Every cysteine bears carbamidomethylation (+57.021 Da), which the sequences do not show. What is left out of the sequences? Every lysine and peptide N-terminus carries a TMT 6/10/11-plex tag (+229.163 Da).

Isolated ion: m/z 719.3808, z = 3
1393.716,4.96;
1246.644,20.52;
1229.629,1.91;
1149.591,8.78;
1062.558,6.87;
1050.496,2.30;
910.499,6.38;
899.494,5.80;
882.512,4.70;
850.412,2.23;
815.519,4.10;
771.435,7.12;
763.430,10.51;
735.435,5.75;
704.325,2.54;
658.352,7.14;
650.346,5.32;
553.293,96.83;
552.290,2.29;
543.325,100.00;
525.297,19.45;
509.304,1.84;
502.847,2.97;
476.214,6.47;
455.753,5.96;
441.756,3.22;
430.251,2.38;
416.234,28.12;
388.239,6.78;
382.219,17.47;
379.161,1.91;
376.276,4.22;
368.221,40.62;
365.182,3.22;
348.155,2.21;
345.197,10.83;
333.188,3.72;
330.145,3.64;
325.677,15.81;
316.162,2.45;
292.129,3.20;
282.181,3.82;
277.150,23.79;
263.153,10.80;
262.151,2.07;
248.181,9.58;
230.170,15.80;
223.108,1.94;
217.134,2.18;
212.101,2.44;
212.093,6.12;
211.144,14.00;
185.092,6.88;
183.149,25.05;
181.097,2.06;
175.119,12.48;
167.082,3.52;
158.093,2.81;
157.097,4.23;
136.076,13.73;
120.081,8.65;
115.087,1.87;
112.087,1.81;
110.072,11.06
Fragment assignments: 175.119: y1 | 262.151: y2 | 333.188: y3 | 543.325: y5 | 658.352: y6 | 771.435: y7 | 899.494: y8 | 1062.558: y9 | 1149.591: y10 | 1246.644: y11 | 1393.716: y12 | 345.197: b1 | 416.234: b2 | 553.293: b3 | 277.150: b3++ | 650.346: b4 | 325.677: b4++ | 763.430: b5 | 382.219: b5++ | 910.499: b6 | 455.753: b6++ | 158.093: y1-NH3 | 316.162: y3-NH3 | 388.239: a2 | 525.297: a3 | 735.435: a5 | 157.097: internal PS-CO | 167.082: internal PS-H2O | 183.149: internal PL-CO | 185.092: internal PS | 211.144: internal PL | 282.181: internal PIA | 292.129: internal YQ | 330.145: internal PSY-H2O | 348.155: internal PSY | 379.161: internal SYQ | 476.214: internal PSYQ | 704.325: internal PSYQID | 110.072: immonium H | 112.087: immonium R-NH3 | 120.081: immonium F | 136.076: immonium Y | 230.170: tag ion
Plausible peptides: {"DAHPLFPSYQIDPIASR": 0.99}
Mods: only the fixed ones; Calculated mass: 2155.1265 Da; Error: -2.7 ppm; Explained intensity: 83%; Backbone bonds with an ion: 15 of 16; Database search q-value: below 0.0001; Protein: Sulfate adenylyltransferase (sat, Q31RJ2); Position in protein: 167-183; Precursor neutral mass: 2155.121 Da; Order not fixed by the main ion series: P13-I14

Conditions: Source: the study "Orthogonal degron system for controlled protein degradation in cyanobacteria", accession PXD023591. Species of origin: Synechococcus elongatus PCC 7942 = FACHB-805. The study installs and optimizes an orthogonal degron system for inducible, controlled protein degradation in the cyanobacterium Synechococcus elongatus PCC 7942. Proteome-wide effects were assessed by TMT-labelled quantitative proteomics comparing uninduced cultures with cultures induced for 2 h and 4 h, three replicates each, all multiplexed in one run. Sample details: strain: PCC 7942; method: TMT labelling, nanoLC-MS/MS Q Exactive HF-X, HCD DDA; mixed conditions: uninduced, 2 h induced, 4 h induced degron system (3 replicates each). The peptides come from proteins digested with trypsin.